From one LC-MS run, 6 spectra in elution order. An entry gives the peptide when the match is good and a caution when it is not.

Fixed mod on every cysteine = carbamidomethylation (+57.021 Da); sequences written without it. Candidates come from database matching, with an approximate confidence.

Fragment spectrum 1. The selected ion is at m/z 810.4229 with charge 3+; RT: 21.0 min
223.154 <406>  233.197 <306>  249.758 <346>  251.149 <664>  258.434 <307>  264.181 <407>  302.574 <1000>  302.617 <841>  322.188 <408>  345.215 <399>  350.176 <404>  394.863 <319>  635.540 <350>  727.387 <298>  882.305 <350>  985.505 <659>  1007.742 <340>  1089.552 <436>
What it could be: {"HLAHPVEGILNHSGEGVAQHPTK with an M+1 precursor": "about even"}
Precursor neutral mass: 2428.247 Da (M+1 peak)
Fragment annotation:
223.154 <406>[a2]  233.197 <306>[unassigned]  249.758 <346>[unassigned]  251.149 <664>[b2]  258.434 <307>[unassigned]  264.181 <407>[unassigned]  302.574 <1000>[unassigned]  302.617 <841>[unassigned]  322.188 <408>[b3]  345.215 <399>[y3]  350.176 <404>[unassigned]  394.863 <319>[unassigned]  635.540 <350>[unassigned]  727.387 <298>[unassigned]  882.305 <350>[unassigned]  985.505 <659>[y19 2+]  1007.742 <340>[unassigned]  1089.552 <436>[y21 2+]

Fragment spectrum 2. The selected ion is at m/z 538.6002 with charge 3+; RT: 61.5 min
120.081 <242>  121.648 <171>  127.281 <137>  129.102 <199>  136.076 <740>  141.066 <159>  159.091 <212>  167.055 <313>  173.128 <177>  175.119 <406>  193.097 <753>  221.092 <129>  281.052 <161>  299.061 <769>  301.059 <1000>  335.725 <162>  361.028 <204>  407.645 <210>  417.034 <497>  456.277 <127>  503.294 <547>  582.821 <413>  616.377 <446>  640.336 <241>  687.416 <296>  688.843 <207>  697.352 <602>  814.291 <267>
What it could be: {"GYNDVDQLAINTIR with a sodium ion in place of a proton (+21.982 Da) (unlocalised)": "highly likely"}
Protein: Transketolase (ASPBRDRAFT_194499, A0A1L9UPI5) | Protein positions: 2-15 | Precursor neutral mass: 1612.779 Da
Fragment annotation:
120.081 <242>[unassigned]  121.648 <171>[unassigned]  127.281 <137>[unassigned]  129.102 <199>[unassigned]  136.076 <740>[imm Y]  141.066 <159>[unassigned]  159.091 <212>[unassigned]  167.055 <313>[unassigned]  173.128 <177>[unassigned]  175.119 <406>[y1]  193.097 <753>[a2]  221.092 <129>[b2]  281.052 <161>[unassigned]  299.061 <769>[unassigned]  301.059 <1000>[unassigned]  335.725 <162>[unassigned]  361.028 <204>[unassigned]  407.645 <210>[unassigned]  417.034 <497>[unassigned]  456.277 <127>[unassigned]  503.294 <547>[y4]  582.821 <413>[y10 2+]  616.377 <446>[y5]  640.336 <241>[y11 2+]  687.416 <296>[y6]  688.843 <207>[y12-NH3 2+]  697.352 <602>[y12 2+]  814.291 <267>[b7]

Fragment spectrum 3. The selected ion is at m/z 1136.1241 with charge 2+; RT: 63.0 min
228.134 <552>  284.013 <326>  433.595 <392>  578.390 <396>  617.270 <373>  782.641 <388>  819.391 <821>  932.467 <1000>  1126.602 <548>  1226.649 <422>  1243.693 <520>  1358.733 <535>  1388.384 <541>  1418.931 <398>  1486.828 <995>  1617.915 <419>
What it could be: {"VQVDTQLKDVVILGNVSSEAR with an M+1 precursor": "highly likely"}
Modifications: none | Formula: C97H168N28O34 | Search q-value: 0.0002 | Protein: Malate synthase (ASPBRDRAFT_46355, A0A1L9UBU2) | Protein positions: 2-22 | Precursor neutral mass: 2270.234 Da (M+1 peak)
Fragment annotation:
228.134 <552>[b2]  284.013 <326>[unassigned]  433.595 <392>[unassigned]  578.390 <396>[unassigned]  617.270 <373>[unassigned]  782.641 <388>[unassigned]  819.391 <821>[y8]  932.467 <1000>[y9]  1126.602 <548>[b10]  1226.649 <422>[y12-NH3]  1243.693 <520>[y12]  1358.733 <535>[y13]  1388.384 <541>[unassigned]  1418.931 <398>[unassigned]  1486.828 <995>[y14]  1617.915 <419>[unassigned]

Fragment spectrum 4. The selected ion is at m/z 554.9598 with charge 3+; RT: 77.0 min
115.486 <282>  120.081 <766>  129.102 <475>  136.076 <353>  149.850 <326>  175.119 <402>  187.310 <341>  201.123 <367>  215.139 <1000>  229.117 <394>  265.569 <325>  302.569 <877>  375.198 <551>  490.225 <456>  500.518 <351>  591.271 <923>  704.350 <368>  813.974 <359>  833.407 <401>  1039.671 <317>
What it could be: {"TALTLTVEELTDEAR with an M+1 precursor": "highly likely"}
Modifications: none | Formula: C70H120N18O28 | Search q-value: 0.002 | Protein: Dolichyl-diphosphooligosaccharide--protein glycosyltransferase subunit 1 (ASPBRDRAFT_368215, A0A1L9UUP9) | Protein positions: 443-457 | Precursor neutral mass: 1661.858 Da (M+1 peak)
Fragment annotation:
115.486 <282>[unassigned]  120.081 <766>[unassigned]  129.102 <475>[unassigned]  136.076 <353>[unassigned]  149.850 <326>[unassigned]  175.119 <402>[y1]  187.310 <341>[unassigned]  201.123 <367>[unassigned]  215.139 <1000>[unassigned]  229.117 <394>[unassigned]  265.569 <325>[unassigned]  302.569 <877>[unassigned]  375.198 <551>[y3]  490.225 <456>[y4]  500.518 <351>[unassigned]  591.271 <923>[y5]  704.350 <368>[y6]  813.974 <359>[unassigned]  833.407 <401>[unassigned]  1039.671 <317>[unassigned]

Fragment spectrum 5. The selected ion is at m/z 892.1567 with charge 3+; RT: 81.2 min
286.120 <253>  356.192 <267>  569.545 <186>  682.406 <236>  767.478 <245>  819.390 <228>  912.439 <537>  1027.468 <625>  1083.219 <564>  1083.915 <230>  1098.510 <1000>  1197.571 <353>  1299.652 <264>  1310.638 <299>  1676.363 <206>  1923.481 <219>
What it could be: {"LGNAIGKLPGLSIELVADSSTTDVFR with an M+1 precursor": "highly likely"}
Modifications: none | Formula: C118H197N31O39 | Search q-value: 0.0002 | Protein: Nucleolar protein 58 (ASPBRDRAFT_116204, A0A1L9UW21) | Protein positions: 95-120 | Precursor neutral mass: 2673.448 Da (M+1 peak)
Fragment annotation:
286.120 <253>[unassigned]  356.192 <267>[b4]  569.545 <186>[unassigned]  682.406 <236>[b14 2+]  767.478 <245>[b8]  819.390 <228>[unassigned]  912.439 <537>[y8]  1027.468 <625>[y9]  1083.219 <564>[unassigned]  1083.915 <230>[unassigned]  1098.510 <1000>[y10]  1197.571 <353>[y11]  1299.652 <264>[unassigned]  1310.638 <299>[unassigned]  1676.363 <206>[unassigned]  1923.481 <219>[unassigned]

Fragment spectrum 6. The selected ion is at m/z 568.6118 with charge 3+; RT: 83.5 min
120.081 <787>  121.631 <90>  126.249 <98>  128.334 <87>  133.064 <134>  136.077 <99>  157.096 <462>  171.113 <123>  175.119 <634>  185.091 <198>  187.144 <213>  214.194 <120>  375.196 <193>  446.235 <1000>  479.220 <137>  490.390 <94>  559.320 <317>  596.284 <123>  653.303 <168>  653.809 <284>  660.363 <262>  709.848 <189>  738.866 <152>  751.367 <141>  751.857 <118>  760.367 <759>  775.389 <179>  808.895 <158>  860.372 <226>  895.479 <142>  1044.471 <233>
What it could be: {"SPTLDVFFDTIAAER with a sodium ion in place of a proton (+21.982 Da) (unlocalised)": "highly likely"}
Protein: Nephrocystin 3-like N-terminal domain-containing protein (ASPBRDRAFT_162737, A0A1L9U5M6) | Protein positions: 48-62 | Precursor neutral mass: 1702.814 Da
Fragment annotation:
120.081 <787>[imm F]  121.631 <90>[unassigned]  126.249 <98>[unassigned]  128.334 <87>[unassigned]  133.064 <134>[unassigned]  136.077 <99>[unassigned]  157.096 <462>[a2]  171.113 <123>[unassigned]  175.119 <634>[y1]  185.091 <198>[b2]  187.144 <213>[unassigned]  214.194 <120>[unassigned]  375.196 <193>[y3]  446.235 <1000>[y4]  479.220 <137>[unassigned]  490.390 <94>[unassigned]  559.320 <317>[y5]  596.284 <123>[unassigned]  653.303 <168>[y11 2+]  653.809 <284>[unassigned]  660.363 <262>[y6]  709.848 <189>[y12 2+]  738.866 <152>[unassigned]  751.367 <141>[y13-H2O 2+]  751.857 <118>[y13-NH3 2+]  760.367 <759>[y13 2+]  775.389 <179>[y7]  808.895 <158>[y14 2+]  860.372 <226>[unassigned]  895.479 <142>[unassigned]  1044.471 <233>[b9]

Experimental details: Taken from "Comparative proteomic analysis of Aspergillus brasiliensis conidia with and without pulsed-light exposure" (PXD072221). The sample derives from Aspergillus brasiliensis CBS 101740. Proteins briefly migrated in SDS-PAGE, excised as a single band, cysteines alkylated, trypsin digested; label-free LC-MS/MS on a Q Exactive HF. Sample details: strain: CBS 101740; material: conidia; treatment: untreated control; dose: 0 J/cm2. Digested with trypsin. The instrument used was Q Exactive HF.